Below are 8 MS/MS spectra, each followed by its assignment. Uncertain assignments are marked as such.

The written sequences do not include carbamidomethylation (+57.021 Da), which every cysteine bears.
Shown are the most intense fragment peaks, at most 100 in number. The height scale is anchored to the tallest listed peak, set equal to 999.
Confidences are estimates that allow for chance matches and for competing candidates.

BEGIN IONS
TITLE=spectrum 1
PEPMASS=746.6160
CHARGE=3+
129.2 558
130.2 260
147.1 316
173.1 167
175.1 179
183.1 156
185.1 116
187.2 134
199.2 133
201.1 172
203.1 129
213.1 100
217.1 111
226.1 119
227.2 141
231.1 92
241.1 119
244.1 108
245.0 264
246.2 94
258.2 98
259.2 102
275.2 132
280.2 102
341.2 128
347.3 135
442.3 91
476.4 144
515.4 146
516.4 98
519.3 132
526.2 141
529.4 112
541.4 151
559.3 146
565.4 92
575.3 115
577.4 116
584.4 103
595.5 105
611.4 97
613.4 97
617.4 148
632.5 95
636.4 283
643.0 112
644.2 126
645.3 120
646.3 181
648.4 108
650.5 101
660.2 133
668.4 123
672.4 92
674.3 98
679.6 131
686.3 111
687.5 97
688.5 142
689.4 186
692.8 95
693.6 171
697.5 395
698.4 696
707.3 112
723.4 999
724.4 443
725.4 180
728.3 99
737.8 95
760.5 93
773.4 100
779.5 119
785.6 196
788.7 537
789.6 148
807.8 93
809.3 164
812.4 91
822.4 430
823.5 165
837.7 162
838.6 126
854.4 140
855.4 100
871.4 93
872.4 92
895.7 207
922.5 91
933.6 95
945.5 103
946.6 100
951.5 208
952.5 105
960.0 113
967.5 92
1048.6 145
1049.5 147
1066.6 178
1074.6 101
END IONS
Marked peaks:
| m/z | ion |
|---|---|
| 147.1 | y1 +K |
| 246.2 | y2 +V |
| 347.3 | y3 +T |
| 636.4 | y5 +CE |
| 723.4 | y6 +S |
| 822.4 | y7 +V |
| 951.5 | y8 +E |
| 1066.6 | y9 +D |
| 203.1 | b2 +DS |
| 575.3 | b5 +DKE |
| 871.4 | b7 +S[+79.9663]E |
| 129.2 | y1-H2O |
| 185.1 | b2-H2O |
| 773.4 | b7-H3PO4 |
| 175.1 | a2 |
| 476.4 | y4 or y8++ |
| 724.4 | y6 iso1 |
| 823.5 | y7 iso1 |
| 952.5 | y8 iso1 |
Top candidate: DSDKES[+79.9663]EDGEDEVSCETVK
Estimated confidence: probable
Competing matches: DS[+79.9663]DKESEDGEDEVSCETVK - outside chance
These differ only in where the modification sits.
Chemical formula: C83H133N22O46PS
Bonds covered: 11 of 18

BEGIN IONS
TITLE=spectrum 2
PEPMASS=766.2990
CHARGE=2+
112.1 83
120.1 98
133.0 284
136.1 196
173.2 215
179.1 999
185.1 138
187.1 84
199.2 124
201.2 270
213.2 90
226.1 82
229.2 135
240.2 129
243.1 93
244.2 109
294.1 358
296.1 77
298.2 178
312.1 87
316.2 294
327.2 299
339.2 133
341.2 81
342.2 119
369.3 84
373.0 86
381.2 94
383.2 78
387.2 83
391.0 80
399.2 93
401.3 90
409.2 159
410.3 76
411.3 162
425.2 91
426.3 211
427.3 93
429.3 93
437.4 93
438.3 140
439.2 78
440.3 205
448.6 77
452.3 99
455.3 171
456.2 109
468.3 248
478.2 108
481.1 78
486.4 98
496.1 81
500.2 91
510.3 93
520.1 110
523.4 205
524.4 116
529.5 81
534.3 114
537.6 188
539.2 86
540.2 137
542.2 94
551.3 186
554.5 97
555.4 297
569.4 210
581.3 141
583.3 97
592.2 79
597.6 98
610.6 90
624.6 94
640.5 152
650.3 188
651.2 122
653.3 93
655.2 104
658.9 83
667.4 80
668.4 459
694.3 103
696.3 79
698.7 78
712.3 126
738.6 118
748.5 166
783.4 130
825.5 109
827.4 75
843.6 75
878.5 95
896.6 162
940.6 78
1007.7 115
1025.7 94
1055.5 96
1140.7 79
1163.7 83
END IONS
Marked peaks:
| m/z | ion |
|---|---|
| 179.1 | y1 +C |
| 294.1 | y2 +D |
| 409.2 | y3 +D |
| 651.2 | y5 +LE |
| 201.2 | b2 +TV |
| 316.2 | b3 +D |
| 429.3 | b4 +L |
| 486.4 | b5 +G |
| 298.2 | b3-H2O |
| 411.3 | b4-H2O |
| 468.3 | b5-H2O |
| 668.4 | b7-H3PO4 |
| 783.4 | b8-H3PO4 |
| 896.6 | b9-H3PO4 |
| 1140.7 | b11-H3PO4 |
| 173.2 | a2 |
| 401.3 | a4 |
Top candidate: TVDLGIS[+79.9663]DLEDDC
Estimated confidence: secure
Competing matches: none found
Chemical formula: C58H95N14O30PS
Bonds covered: 8 of 12

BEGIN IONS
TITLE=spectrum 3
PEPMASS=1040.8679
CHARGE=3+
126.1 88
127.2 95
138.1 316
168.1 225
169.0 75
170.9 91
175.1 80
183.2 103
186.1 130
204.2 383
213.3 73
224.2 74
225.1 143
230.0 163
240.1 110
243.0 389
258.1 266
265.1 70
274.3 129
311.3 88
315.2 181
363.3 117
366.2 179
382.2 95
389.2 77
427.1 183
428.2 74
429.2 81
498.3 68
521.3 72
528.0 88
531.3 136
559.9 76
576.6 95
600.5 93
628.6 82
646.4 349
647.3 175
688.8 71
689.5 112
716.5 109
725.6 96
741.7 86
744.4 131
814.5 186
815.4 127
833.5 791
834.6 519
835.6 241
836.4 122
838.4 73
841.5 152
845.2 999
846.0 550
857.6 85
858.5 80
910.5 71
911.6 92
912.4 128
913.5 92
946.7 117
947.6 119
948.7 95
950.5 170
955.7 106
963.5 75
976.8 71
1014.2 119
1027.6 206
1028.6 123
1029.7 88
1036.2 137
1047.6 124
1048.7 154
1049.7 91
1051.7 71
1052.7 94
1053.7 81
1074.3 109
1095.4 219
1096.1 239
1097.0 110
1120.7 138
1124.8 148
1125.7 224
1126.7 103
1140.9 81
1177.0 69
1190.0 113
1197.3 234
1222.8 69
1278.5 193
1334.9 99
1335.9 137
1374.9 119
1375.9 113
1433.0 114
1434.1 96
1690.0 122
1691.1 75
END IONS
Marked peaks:
| m/z | ion |
|---|---|
| 175.1 | y1 +R |
| 389.2 | y3 +LT |
| 833.5 | y7 |
| 946.7 | y8 +I |
| 1047.6 | y9 +T |
| 1374.9 | y12 +PTE |
| 845.2 | y15++ +PCG |
| 1140.9 | y22++ |
| 382.2 | b3 +TIS[+79.9663] |
| 744.4 | b7 |
| 841.5 | b8 +P |
| 912.4 | b9 +A |
| 1222.8 | b13 |
| 258.1 | y2-H2O |
| 646.4 | b7-H3PO4 |
| 814.5 | b9-H3PO4 |
| 716.5 | b16-H3PO4++ or y13++ |
| 1096.1 | b23-H3PO4++ or y21-H2O++ |
| 647.3 | b7-H3PO4 iso1 |
| 815.4 | b9-H3PO4 iso1 |
| 834.6 | y7 iso1 |
| 913.5 | b9 iso1 |
| 1375.9 | y12 iso1 |
Top candidate: TIS[+79.9663]PPPAPAPAAAPLPCGPTETIPSFLLTR
Estimated confidence: favoured
Competing matches: T[+79.9663]ISPPPAPAPAAAPLPCGPTETIPSFLLTR - outside chance
These differ only in where the modification sits.

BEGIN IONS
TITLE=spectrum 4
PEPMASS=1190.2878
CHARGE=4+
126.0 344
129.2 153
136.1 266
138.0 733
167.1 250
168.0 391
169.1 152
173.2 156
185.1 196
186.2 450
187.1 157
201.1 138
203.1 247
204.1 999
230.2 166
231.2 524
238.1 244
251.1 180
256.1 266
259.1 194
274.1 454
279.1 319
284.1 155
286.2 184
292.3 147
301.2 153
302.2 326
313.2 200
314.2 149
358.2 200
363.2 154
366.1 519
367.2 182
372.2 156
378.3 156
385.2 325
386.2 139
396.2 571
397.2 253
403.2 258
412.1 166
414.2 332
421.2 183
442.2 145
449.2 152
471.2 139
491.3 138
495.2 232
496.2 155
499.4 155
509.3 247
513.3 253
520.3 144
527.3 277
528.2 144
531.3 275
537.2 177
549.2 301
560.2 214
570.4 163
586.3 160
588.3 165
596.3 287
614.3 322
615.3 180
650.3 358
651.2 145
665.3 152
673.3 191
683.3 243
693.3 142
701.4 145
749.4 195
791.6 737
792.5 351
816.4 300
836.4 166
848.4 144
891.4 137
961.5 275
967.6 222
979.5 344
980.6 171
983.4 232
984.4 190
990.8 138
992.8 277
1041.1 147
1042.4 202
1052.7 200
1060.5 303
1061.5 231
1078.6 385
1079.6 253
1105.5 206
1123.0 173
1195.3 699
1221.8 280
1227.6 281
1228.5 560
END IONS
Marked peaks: no ion series assigned
Top candidate: no reliable match

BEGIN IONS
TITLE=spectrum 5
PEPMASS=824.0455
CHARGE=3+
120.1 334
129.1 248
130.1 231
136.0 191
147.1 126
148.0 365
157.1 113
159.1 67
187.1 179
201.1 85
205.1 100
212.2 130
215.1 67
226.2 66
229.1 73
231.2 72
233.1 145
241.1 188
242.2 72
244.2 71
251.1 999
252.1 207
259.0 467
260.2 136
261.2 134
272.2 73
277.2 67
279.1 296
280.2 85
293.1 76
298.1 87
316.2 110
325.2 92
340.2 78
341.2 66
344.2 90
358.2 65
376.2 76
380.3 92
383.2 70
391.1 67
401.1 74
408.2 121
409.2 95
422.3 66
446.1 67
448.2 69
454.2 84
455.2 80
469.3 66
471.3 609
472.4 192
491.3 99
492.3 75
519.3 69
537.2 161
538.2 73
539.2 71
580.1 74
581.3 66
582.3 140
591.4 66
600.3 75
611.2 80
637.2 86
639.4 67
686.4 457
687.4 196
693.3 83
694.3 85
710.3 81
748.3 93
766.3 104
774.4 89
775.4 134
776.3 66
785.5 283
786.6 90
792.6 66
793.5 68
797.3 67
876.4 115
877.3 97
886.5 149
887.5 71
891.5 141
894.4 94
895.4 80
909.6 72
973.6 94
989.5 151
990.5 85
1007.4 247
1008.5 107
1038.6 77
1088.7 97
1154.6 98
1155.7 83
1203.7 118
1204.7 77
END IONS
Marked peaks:
| m/z | ion |
|---|---|
| 147.1 | y1 +K |
| 260.2 | y2 +L |
| 471.3 | y4 +PN |
| 686.4 | y6 +SQ |
| 785.5 | y7 +V |
| 886.5 | y8 +T |
| 973.6 | y9 +S |
| 1088.7 | y10 +D |
| 1203.7 | y11 +D |
| 894.4 | b7 |
| 1007.4 | b8 +I |
| 129.1 | y1-H2O |
| 581.3 | y5-H2O |
| 582.3 | y5-NH3 |
| 876.4 | b7-H2O |
| 909.6 | b8-H3PO4 |
| 989.5 | b8-H2O |
| 120.1 | immonium F |
| 136.0 | immonium Y |
| 472.4 | y4 iso1 |
| 687.4 | y6 iso1 |
| 786.6 | y7 iso1 |
| 990.5 | b8-H2O iso1 |
| 1008.5 | b8 iso1 |
| 1204.7 | y11 iso1 |
Top candidate: KYSS[+79.9663]CSTIFLDDSTVSQPNLK
Estimated confidence: uncertain
Competing matches: KYS[+79.9663]SCSTIFLDDSTVSQPNLK - uncertain; KY[+79.9663]SSCSTIFLDDSTVSQPNLK - outside chance; KYSSCS[+79.9663]TIFLDDSTVSQPNLK - outside chance
These differ only in where the modification sits.

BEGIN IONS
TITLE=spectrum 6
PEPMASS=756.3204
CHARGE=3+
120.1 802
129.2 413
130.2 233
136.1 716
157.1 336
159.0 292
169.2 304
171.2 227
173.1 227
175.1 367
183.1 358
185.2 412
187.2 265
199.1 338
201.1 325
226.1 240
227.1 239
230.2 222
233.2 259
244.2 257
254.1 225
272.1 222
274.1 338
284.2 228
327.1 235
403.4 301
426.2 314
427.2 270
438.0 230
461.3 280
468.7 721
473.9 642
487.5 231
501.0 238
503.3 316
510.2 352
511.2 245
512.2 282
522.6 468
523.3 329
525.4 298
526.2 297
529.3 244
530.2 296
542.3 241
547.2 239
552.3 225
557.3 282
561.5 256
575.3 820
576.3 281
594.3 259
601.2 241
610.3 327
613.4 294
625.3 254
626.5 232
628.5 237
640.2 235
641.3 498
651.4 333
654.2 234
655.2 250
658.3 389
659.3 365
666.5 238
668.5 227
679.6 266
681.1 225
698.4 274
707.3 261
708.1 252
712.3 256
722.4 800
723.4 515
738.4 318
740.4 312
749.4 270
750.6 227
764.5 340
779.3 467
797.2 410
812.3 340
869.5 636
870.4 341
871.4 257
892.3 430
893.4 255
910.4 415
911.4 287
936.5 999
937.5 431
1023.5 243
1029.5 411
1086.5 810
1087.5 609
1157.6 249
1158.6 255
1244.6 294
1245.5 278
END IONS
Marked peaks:
| m/z | ion |
|---|---|
| 175.1 | y1 +R |
| 274.1 | y2 +V |
| 403.4 | y3 +E |
| 575.3 | y5 +GD |
| 722.4 | y6 +F |
| 869.5 | y7 +F |
| 1029.5 | y8 +C |
| 1086.5 | y9 +G |
| 1157.6 | y10 +A |
| 1244.6 | y11 +S |
| 679.6 | y12++ +L |
| 779.3 | y14++ +SL |
| 797.2 | b8 |
| 910.4 | b9 +L |
| 1023.5 | b10 +L |
| 512.2 | b10++ |
| 557.3 | y5-H2O |
| 892.3 | b9-H2O |
| 542.3 | b12-H3PO4++ |
| 120.1 | immonium F |
| 576.3 | y5 iso1 |
| 870.4 | y7 iso1 |
| 893.4 | b9-H2O iso1 |
| 911.4 | b9 iso1 |
| 1087.5 | y9 iso1 |
| 1245.5 | y11 iso1 |
Top candidate: S[+79.9663]HSGSSSSLLSAGCFFGDEVR
Estimated confidence: uncertain
Competing matches: SHS[+79.9663]GSSSSLLSAGCFFGDEVR - outside chance; SHSGS[+79.9663]SSSLLSAGCFFGDEVR - outside chance; SHSGSSS[+79.9663]SLLSAGCFFGDEVR - outside chance
These differ only in where the modification sits.

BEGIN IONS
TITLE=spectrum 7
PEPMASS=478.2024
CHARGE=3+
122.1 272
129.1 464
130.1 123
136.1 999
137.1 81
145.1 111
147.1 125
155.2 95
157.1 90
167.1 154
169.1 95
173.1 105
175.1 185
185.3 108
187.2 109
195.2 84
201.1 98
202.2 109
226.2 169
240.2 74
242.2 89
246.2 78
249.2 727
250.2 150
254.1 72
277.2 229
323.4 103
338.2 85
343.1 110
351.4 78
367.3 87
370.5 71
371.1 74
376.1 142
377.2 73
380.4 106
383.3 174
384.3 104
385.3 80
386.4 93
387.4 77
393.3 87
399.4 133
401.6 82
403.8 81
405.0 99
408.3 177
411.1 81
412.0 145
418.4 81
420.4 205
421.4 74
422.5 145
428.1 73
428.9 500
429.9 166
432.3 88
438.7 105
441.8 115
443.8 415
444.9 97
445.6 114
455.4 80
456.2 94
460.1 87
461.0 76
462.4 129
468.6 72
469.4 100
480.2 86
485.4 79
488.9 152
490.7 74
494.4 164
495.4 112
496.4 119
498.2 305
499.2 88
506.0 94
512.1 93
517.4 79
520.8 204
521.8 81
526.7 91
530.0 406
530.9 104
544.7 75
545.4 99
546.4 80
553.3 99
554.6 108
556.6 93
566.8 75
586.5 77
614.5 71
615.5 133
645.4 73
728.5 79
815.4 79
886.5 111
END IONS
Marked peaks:
| m/z | ion |
|---|---|
| 175.1 | y1 +R |
| 246.2 | y2 +A |
| 383.3 | y3 +H |
| 498.2 | y4 +D |
| 645.4 | y5 +M[+15.9949] |
| 277.2 | b2 +YL |
| 815.4 | y7-H3PO4 |
| 443.8 | y8-H3PO4++ |
| 530.0 | y10-H3PO4++ |
| 586.5 | y11-H3PO4++ |
| 545.4 | b10-H3PO4++ |
| 249.2 | a2 |
| 136.1 | immonium Y |
| 499.2 | y4 iso1 |
Top candidate: YLATAS[+79.9663]TM[+15.9949]DHAR
Estimated confidence: uncertain
Competing matches: YLATAST[+79.9663]M[+15.9949]DHAR - outside chance
These differ only in where the modification sits.

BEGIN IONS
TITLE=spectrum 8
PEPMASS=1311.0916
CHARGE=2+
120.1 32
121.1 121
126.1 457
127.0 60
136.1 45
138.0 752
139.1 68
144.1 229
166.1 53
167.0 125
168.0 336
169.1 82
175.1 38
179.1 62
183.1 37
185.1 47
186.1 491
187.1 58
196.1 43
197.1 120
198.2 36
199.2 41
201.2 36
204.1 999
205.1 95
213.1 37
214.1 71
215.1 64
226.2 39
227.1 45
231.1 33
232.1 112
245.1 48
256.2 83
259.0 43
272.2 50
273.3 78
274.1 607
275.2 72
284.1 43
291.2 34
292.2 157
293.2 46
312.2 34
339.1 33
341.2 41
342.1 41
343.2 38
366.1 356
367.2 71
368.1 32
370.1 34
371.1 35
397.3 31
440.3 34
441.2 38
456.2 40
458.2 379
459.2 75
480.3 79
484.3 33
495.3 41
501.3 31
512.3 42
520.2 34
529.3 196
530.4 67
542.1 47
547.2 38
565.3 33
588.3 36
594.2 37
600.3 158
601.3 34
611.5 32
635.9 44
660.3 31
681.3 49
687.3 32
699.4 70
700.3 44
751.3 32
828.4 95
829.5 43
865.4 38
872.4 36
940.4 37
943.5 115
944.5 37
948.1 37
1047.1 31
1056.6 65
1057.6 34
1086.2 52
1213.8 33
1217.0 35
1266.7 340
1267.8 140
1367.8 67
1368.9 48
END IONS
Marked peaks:
| m/z | ion |
|---|---|
| 175.1 | y1 +R |
| 232.1 | y2 +G |
| 458.2 | y4 +PE |
| 529.3 | y5 +A |
| 600.3 | y6 +A |
| 699.4 | y7 +V |
| 828.4 | y8 +E |
| 943.5 | y9 +D |
| 1056.6 | y10 +L |
| 1266.7 | y12 +PL |
| 1367.8 | y13 +T |
| 272.2 | b3 +TGL |
| 940.4 | b8 |
| 214.1 | y2-H2O |
| 440.3 | y4-H2O |
| 441.2 | y4-NH3 |
| 512.3 | y5-NH3 |
| 501.3 | b5-H3PO4 |
| 459.2 | y4 iso1 |
| 530.4 | y5 iso1 |
| 601.3 | y6 iso1 |
| 829.5 | y8 iso1 |
| 944.5 | y9 iso1 |
| 1057.6 | y10 iso1 |
| 1267.8 | y12 iso1 |
| 1368.9 | y13 iso1 |
Top candidate: TGLCS[+79.9663]PEDNSLTPLLDEVAAPEGR
Estimated confidence: uncertain
Competing matches: TGLCSPEDNS[+79.9663]LTPLLDEVAAPEGR - outside chance; TGLCSPEDNSLT[+79.9663]PLLDEVAAPEGR - outside chance
These differ only in where the modification sits.

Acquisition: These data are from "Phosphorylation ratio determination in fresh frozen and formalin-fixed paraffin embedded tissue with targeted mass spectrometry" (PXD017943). Species sampled: Homo sapiens. MS instrument: Orbitrap Fusion Lumos. Fragment m/z values are accurate only to about 0.5.